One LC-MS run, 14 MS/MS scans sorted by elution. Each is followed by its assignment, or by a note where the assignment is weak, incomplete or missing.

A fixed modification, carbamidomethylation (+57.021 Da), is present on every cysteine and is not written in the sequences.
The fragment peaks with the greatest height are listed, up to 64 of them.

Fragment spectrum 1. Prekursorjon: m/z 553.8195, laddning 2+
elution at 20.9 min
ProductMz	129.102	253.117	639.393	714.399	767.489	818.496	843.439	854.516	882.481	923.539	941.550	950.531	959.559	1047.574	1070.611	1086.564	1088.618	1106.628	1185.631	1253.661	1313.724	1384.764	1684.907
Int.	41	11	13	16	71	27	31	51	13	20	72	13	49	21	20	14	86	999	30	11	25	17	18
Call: RPKKEKSSF
Match probability: 0.99
Peak annotations:
- y2, 253.117
- b5, 639.393
- b6, 767.489
- b7, 854.516
- b8-H2O, 923.539
- b8, 941.550
- y8, 950.531
- precursor, 1106.628

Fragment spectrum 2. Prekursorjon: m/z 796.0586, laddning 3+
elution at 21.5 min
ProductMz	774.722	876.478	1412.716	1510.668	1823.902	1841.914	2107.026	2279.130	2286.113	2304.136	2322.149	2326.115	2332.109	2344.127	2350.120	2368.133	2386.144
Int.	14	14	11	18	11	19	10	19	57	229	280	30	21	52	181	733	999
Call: PGKM[Oxidation]DSRGEHRQDRRERPY
Match probability: 0.60
Peak annotations:
- precursor-CH4SO^3, 774.722
- y6, 876.478
- y10, 1412.716
- b13, 1510.668
- y14-H2O, 1823.902
- y14, 1841.914
- precursor, 2386.144

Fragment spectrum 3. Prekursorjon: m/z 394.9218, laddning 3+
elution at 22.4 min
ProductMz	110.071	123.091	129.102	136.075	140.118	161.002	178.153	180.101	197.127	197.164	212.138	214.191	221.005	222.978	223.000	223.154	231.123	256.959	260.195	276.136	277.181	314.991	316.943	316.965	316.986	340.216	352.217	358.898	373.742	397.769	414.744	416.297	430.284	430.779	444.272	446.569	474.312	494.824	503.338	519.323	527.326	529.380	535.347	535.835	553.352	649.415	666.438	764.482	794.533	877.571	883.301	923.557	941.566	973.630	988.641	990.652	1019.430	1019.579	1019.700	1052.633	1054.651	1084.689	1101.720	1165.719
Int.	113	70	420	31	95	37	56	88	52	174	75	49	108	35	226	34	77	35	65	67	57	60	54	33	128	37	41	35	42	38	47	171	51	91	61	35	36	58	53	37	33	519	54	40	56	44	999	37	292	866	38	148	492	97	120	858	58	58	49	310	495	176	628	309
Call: KIM[Oxidation]KHLRKL
Match probability: 0.99
Peak annotations:
- H immonium, 110.071
- a2, 214.191
- y2, 260.195
- y6^2, 397.769
- y3, 416.297
- y4, 529.380
- int KHLR, 535.347
- y5-NH3, 649.415
- y5, 666.438
- y6, 794.533
- y7-CH4SO, 877.571
- b7, 923.557
- y7, 941.566
- y8-CH4SO, 990.652
- y8, 1054.651

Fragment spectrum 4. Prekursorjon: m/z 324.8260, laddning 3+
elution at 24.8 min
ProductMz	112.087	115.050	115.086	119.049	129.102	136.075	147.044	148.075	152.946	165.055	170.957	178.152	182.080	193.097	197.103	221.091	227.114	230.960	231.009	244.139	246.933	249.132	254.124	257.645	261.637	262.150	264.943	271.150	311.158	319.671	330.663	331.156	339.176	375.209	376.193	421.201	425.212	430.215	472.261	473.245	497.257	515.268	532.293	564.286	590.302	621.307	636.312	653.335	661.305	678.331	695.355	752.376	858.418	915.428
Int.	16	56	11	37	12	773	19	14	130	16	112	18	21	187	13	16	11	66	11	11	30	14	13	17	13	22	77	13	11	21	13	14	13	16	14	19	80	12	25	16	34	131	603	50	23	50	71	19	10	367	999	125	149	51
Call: GGYGGRSRY
Match probability: 0.99
Peak annotations:
- R-NH3 immonium, 112.087
- b2, 115.050
- Y immonium, 136.075
- y1, 182.080
- int GY-CO, 193.097
- int GY, 221.091
- int RS, 244.139
- int GGR, 271.150
- y5-NH3^2, 311.158
- y5^2, 319.671
- y6-H2O^2, 339.176
- y7-NH3^2, 421.201
- y3, 425.212
- y4-NH3, 564.286
- y5-NH3, 621.307
- y6-NH3, 678.331
- y6, 695.355
- y7, 858.418

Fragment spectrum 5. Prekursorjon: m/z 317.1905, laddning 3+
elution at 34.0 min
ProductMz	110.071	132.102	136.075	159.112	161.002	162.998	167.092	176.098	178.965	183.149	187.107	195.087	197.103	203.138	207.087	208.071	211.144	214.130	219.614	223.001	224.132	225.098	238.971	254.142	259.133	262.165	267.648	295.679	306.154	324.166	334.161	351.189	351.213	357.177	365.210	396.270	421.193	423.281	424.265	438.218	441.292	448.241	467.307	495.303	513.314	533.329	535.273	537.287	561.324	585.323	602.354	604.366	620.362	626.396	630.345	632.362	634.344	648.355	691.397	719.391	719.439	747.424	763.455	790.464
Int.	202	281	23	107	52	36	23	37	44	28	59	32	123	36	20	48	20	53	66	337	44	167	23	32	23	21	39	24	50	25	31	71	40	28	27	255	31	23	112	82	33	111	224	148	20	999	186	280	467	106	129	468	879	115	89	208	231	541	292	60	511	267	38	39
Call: VSHGRPLAL
Match probability: 0.99
Peak annotations:
- H immonium, 110.071
- y1, 132.102
- a2, 159.112
- b2, 187.107
- y2, 203.138
- b3-H2O, 306.154
- b3, 324.166
- b7-H2O^2, 365.210
- b5, 537.287
- y6, 626.396
- b6, 634.344
- b7, 747.424
- y7, 763.455

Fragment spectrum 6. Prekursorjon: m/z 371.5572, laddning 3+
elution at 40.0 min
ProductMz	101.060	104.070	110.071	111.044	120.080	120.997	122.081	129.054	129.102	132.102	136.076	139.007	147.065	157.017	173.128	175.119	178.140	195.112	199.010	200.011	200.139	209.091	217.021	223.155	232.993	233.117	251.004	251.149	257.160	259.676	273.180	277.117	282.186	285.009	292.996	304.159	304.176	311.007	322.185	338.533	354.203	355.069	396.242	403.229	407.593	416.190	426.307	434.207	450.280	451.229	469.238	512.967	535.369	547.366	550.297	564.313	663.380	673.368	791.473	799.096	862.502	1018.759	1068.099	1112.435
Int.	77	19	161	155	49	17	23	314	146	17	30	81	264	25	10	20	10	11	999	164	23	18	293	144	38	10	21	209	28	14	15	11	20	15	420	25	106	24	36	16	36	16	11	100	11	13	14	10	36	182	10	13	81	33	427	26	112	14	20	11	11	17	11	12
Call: HLAKIFERV
Match probability: 0.99
Peak annotations:
- H immonium, 110.071
- F immonium, 120.080
- a2, 223.155
- b2, 251.149
- y2-NH3, 257.160
- b5-H2O^2, 273.180
- b5^2, 282.186
- b3-H2O, 304.176
- b3, 322.185
- y6^2, 396.242
- y3, 403.229
- int LAKI, 426.307
- b4, 450.280
- y4, 550.297
- y5, 663.380
- y6, 791.473

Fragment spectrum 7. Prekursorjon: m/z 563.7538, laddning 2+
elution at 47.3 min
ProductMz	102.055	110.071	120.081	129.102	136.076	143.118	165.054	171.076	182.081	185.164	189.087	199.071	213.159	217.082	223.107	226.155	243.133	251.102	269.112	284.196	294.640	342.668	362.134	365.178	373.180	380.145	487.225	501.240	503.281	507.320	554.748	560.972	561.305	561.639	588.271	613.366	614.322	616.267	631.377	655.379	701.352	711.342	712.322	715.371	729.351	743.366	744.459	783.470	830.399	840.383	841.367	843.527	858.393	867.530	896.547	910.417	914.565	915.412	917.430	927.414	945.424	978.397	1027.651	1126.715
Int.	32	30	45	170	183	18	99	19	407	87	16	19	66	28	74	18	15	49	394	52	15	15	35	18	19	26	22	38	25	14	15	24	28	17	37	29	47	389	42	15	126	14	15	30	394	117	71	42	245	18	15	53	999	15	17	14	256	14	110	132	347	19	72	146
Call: DTRNELESY
Match probability: 0.99
Peak annotations:
- E immonium, 102.055
- Y immonium, 136.076
- y1, 182.081
- a2, 189.087
- b2-H2O, 199.071
- b2, 217.082
- int EL, 243.133
- y2-H2O, 251.102
- y2, 269.112
- b6^2, 365.178
- b3, 373.180
- y3-H2O, 380.145
- b4, 487.225
- int TRNE, 501.240
- precursor-H2O^2, 554.748
- a5, 588.271
- b5, 616.267
- a6, 701.352
- b6-H2O, 711.342
- b6-NH3, 712.322
- b6, 729.351
- a7, 830.399
- b7-H2O, 840.383
- b7-NH3, 841.367
- b7, 858.393
- y7, 910.417
- a8, 917.430
- b8-H2O, 927.414
- b8, 945.424

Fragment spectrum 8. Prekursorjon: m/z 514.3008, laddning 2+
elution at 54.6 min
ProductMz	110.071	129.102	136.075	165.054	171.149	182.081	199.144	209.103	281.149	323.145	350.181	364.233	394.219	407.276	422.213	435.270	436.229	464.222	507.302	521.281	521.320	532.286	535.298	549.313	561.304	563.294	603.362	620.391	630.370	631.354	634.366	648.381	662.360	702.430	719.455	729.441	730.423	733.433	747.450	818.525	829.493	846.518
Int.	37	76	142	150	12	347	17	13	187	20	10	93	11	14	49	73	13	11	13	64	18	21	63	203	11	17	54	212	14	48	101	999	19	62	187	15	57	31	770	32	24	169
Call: ILHANVVVY
Match probability: 0.99
Peak annotations:
- H immonium, 110.071
- Y immonium, 136.075
- int VV-CO, 171.149
- y1, 182.081
- int VV, 199.144
- int HA, 209.103
- y2, 281.149
- int HAN, 323.145
- b3, 364.233
- a4, 407.276
- int HANV, 422.213
- b4, 435.270
- int LHAN, 436.229
- a5, 521.320
- b5-NH3, 532.286
- b5, 549.313
- a6, 620.391
- b6-H2O, 630.370
- b6-NH3, 631.354
- b6, 648.381
- a7, 719.455
- b7-H2O, 729.441
- b7-NH3, 730.423
- b7, 747.450
- a8, 818.525
- b8-NH3, 829.493
- b8, 846.518

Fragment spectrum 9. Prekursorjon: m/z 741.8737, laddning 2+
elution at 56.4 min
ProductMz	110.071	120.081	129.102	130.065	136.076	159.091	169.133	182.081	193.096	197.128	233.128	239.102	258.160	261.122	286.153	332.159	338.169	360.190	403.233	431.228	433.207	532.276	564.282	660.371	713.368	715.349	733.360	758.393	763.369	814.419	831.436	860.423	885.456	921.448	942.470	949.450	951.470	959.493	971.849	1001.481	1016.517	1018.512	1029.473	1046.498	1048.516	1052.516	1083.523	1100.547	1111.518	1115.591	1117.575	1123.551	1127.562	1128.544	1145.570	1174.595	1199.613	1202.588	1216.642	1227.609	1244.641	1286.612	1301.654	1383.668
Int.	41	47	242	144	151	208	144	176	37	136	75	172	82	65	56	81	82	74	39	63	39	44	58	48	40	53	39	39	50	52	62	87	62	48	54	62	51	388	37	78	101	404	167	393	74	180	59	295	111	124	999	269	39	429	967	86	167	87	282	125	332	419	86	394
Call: VPYATKGNQWVGY
Match probability: 0.99
Peak annotations:
- Y immonium, 136.076
- W immonium, 159.091
- a2, 169.133
- y1, 182.081
- b2, 197.128
- int PY-CO, 233.128
- y2, 239.102
- int WV-CO, 258.160
- int PY, 261.122
- int WV, 286.153
- int PYA, 332.159
- y3, 338.169
- b3, 360.190
- a4, 403.233
- b4, 431.228
- int PYAT, 433.207
- b5, 532.276
- b10-H2O^2, 564.282
- b6, 660.371
- precursor-NH3^2, 733.360
- b8, 831.436
- b9-NH3, 942.470
- y8, 951.470
- b9, 959.493
- y9, 1052.516
- a10, 1117.575
- y10, 1123.551
- b10-H2O, 1127.562
- b10-NH3, 1128.544
- b10, 1145.570
- a11, 1216.642
- b11-NH3, 1227.609
- b11, 1244.641
- y11, 1286.612
- b12, 1301.654
- y12, 1383.668

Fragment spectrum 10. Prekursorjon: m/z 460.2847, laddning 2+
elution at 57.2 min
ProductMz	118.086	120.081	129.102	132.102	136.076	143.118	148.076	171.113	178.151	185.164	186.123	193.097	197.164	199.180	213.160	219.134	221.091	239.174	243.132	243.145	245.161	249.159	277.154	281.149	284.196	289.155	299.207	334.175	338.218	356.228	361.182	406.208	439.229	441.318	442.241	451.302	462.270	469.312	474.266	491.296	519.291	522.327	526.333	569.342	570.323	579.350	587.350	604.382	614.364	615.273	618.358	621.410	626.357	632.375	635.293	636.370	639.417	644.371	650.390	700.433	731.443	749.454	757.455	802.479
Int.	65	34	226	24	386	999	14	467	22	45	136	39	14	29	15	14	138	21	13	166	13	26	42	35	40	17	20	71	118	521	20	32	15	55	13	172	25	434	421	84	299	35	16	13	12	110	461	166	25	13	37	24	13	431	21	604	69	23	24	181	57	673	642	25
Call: AVLGGKLYV
Match probability: 0.99
Peak annotations:
- y1, 118.086
- Y immonium, 136.076
- a2, 143.118
- b2, 171.113
- int GGK, 243.145
- y2, 281.149
- b3, 284.196
- int GKL, 299.207
- int LGGK, 356.228
- int GKLY, 462.270
- y4, 522.327
- b6, 526.333
- y5, 579.350
- b7-H2O, 621.410
- y6, 636.370
- b7, 639.417
- y7, 749.454
- b8, 802.479

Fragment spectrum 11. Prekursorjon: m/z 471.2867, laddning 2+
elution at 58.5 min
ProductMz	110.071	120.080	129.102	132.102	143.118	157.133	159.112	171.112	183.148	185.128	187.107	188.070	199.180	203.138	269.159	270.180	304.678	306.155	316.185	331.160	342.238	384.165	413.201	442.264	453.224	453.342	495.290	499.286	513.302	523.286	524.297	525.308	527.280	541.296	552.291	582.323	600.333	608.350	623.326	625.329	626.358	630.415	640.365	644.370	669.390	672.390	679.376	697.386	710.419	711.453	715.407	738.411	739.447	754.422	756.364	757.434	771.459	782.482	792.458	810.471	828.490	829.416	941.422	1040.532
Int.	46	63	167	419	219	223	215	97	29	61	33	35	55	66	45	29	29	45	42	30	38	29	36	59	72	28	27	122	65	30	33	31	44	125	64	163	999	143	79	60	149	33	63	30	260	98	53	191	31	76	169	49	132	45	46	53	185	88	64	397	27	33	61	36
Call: GLVKDSPLL
Match probability: 0.99
Peak annotations:
- y1, 132.102
- a2, 143.118
- b2, 171.112
- b3, 270.180
- int KDS, 331.160
- y3, 342.238
- int DSPL, 413.201
- b5-H2O, 495.290
- b5, 513.302
- b6-H2O, 582.323
- b6, 600.333
- a7, 669.390
- y6, 672.390
- b7-H2O, 679.376
- b7, 697.386
- y7, 771.459
- b8-H2O, 792.458
- b8, 810.471

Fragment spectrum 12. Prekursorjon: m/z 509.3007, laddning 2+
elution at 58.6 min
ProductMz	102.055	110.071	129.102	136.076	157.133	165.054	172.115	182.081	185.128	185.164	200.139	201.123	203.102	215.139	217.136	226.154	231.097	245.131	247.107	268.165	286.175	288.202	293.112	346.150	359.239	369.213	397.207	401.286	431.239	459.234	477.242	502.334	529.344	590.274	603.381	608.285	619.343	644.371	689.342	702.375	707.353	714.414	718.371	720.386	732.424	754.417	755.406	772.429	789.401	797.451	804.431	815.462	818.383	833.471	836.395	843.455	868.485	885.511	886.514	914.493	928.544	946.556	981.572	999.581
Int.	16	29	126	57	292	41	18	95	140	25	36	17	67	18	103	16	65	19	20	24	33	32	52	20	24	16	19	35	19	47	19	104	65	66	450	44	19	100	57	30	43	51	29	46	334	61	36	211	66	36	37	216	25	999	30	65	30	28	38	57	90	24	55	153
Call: ALTETTLRL
Match probability: 0.99
Peak annotations:
- E immonium, 102.055
- a2, 157.133
- b2, 185.128
- int TT, 203.102
- int LT, 215.139
- int TE, 231.097
- b3-H2O, 268.165
- b3, 286.175
- y2, 288.202
- b4-H2O, 397.207
- y3, 401.286
- y4, 502.334
- y5, 603.381
- y6-H2O, 714.414
- y6, 732.424
- y7-H2O, 815.462
- y7, 833.471
- b8-H2O, 868.485
- y8-H2O, 928.544
- y8, 946.556

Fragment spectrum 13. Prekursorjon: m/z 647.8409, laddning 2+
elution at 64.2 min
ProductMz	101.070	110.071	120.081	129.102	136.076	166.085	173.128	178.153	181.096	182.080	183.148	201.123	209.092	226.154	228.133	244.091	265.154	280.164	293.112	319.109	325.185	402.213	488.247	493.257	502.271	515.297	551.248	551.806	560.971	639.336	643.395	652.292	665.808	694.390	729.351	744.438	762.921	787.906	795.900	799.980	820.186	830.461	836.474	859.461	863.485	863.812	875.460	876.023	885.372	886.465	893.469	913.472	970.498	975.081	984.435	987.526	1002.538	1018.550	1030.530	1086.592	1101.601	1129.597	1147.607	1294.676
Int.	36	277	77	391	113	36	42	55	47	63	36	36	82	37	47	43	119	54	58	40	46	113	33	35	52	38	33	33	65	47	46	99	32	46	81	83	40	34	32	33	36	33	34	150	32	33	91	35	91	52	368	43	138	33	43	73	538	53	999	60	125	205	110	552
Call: [Gln->pyro-Glu]-QPVQDTKLHVF
Match probability: 0.99
Peak annotations:
- Q immonium, 101.070
- H immonium, 110.071
- F immonium, 120.081
- y1, 166.085
- a2, 181.096
- b2, 209.092
- int VQ, 228.133
- int QD, 244.091
- y2, 265.154
- a3, 280.164
- int PVQ, 325.185
- y3, 402.213
- y4, 515.297
- b5, 551.248
- y5, 643.395
- b6, 652.292
- y6, 744.438
- y7, 859.461
- b8-H2O, 875.460
- b8, 893.469
- y8-NH3, 970.498
- y8, 987.526
- a9, 1002.538
- b9, 1030.530
- y9, 1086.592
- a10, 1101.601
- b10, 1129.597
- precursor, 1294.676

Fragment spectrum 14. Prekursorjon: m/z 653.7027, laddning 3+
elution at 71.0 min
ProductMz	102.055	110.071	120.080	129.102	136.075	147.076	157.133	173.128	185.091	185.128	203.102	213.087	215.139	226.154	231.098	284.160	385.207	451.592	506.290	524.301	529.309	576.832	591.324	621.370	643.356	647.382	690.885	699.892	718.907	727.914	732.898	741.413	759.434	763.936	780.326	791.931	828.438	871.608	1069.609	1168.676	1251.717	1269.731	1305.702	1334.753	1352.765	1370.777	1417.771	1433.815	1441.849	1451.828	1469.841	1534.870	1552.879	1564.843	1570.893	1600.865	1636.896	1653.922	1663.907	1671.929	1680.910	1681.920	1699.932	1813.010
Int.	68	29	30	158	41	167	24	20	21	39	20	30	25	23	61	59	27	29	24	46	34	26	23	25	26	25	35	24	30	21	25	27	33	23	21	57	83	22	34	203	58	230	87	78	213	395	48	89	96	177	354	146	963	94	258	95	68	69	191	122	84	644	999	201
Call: KTLWNGQKLVTTVTEIAG
Match probability: 0.99
Peak annotations:
- E immonium, 102.055
- y2, 147.076
- int IA-CO, 157.133
- int TT-H2O, 185.091
- int IA, 185.128
- int TT, 203.102
- int TE-H2O, 213.087
- int TL, 215.139
- int TE, 231.098
- b4, 529.309
- b5, 643.356
- b7, 828.438
- b9, 1069.609
- b10, 1168.676
- b11-H2O, 1251.717
- b11, 1269.731
- b12-H2O, 1352.765
- b12, 1370.777
- a13, 1441.849
- b13-H2O, 1451.828
- b13, 1469.841
- b14-H2O, 1552.879
- b14, 1570.893
- a15, 1671.929
- b15-H2O, 1681.920
- b15, 1699.932
- b16, 1813.010

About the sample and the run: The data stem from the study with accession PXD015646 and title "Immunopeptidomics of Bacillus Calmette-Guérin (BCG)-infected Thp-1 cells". The study looks for mycobacterial peptides presented by HLA molecules on THP-1 macrophages infected with BCG, to find new tuberculosis vaccine antigens. HLA class I (W6/32) peptides were eluted from infected cells under several conditions (live or heat-killed BCG, with or without IFN-gamma plus anti-IL10, harvested at 1 or 7 days). Each sample was split into two HPLC fraction pools. Sample details: organism: Homo sapiens infected with Mycobacterium bovis BCG; strain: THP-1; material: macrophage-like cells (PMA-differentiated); treatment: infection with BCG-GFP; extract: HLA class I-bound peptides (W6/32 immunoprecipitation); fraction: pooled even HPLC fractions. Enzyme field: none; sample not digested. Tandem mass spectra were obtained on Orbitrap Fusion Lumos.